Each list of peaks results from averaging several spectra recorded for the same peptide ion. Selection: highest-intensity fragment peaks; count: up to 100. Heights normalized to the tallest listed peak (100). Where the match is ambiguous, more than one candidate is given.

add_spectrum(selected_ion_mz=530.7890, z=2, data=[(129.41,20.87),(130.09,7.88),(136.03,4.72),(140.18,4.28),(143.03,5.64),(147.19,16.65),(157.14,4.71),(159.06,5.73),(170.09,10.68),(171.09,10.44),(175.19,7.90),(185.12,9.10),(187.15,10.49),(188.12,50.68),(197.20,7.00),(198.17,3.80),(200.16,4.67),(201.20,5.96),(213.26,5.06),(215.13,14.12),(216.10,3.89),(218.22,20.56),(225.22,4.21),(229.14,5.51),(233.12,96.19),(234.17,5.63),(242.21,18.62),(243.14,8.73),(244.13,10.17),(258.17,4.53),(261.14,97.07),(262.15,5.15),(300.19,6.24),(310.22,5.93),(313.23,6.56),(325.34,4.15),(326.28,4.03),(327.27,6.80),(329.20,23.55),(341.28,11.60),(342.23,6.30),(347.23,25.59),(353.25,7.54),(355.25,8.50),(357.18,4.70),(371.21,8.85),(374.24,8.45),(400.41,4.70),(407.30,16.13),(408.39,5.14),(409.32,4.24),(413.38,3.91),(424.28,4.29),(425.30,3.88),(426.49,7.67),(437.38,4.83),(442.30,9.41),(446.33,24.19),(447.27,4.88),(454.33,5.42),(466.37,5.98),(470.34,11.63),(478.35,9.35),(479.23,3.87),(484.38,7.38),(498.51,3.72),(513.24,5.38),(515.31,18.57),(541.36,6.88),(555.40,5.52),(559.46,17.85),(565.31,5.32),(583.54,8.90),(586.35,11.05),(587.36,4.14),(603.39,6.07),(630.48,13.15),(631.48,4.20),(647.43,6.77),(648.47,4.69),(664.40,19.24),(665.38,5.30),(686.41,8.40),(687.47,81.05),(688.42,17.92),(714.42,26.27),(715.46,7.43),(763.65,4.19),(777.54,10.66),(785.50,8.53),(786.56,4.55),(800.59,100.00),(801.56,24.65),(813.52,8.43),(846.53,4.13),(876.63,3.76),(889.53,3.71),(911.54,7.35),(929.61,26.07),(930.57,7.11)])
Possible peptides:
- MELGALVEAK (confidence 0.99)
Modified residues: none
Share of listed intensity explained: 54%
Bonds covered: 9 of 9
Residues the ladder does not order: none
Marked peaks: [(147.19, "y1"), (200.16, "y2-H2O"), (201.20, "y2-NH3"), (218.22, "y2"), (233.12, "a2"), (261.14, "b2"), (329.20, "y3-H2O"), (347.23, "y3"), (374.24, "b3"), (446.33, "y4"), (447.27, "y4 M+1"), (484.38, "b5-H2O"), (541.36, "y5-H2O"), (559.46, "y5"), (630.48, "y6"), (631.48, "y6 M+1"), (686.41, "a7"), (687.47, "y7"), (688.42, "y7 M+1"), (714.42, "b7"), (715.46, "b7 M+1"), (800.59, "y8"), (801.56, "y8 M+1"), (911.54, "y9-H2O"), (929.61, "y9"), (930.57, "y9 M+1")]

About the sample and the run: The sample was sourced from Zea mays. Fragmentation mode: HCD. Expect fragment mass errors of up to 0.5 m/z.